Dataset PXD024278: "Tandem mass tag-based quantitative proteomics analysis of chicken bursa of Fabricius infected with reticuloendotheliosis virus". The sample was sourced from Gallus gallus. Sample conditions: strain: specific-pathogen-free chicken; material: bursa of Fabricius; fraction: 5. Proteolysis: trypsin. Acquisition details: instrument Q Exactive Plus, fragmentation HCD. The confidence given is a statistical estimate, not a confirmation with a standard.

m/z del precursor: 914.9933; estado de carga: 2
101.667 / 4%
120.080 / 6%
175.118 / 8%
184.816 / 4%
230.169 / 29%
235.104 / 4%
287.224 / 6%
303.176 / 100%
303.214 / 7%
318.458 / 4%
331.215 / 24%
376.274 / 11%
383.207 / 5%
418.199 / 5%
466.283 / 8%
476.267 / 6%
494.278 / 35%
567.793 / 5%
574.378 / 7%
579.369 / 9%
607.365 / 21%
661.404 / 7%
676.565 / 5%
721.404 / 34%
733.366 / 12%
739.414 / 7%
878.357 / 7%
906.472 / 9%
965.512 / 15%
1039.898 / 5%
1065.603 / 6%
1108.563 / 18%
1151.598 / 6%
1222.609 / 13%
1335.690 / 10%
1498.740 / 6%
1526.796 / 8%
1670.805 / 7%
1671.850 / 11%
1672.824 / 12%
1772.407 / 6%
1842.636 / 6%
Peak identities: y2 = 303.176, b2 = 494.278, b4 = 721.404, whole tag = 230.169, b1 = 331.215, b3 = 607.365, y9 = 1108.563, b6 = 965.512, y10 = 1222.609, y11 = 1335.690, a3 = 579.369, parent-NH3^2 = 906.472, b11 = 1526.796, a2 = 466.283, y1 = 175.118, a1 = 303.214, b2-H2O = 476.267, b8 = 1151.598, imm F = 120.080, y12 = 1498.740, y3 = 418.199, SF internal = 235.104
Best hit: (+229.16)-TYINPFVSFLDQR
Estimated probability: 0.60
Not ruled out: (+229.16)-TYINPFVSFIDQR - 0.40
Precursor neutral mass: 1827.972 Da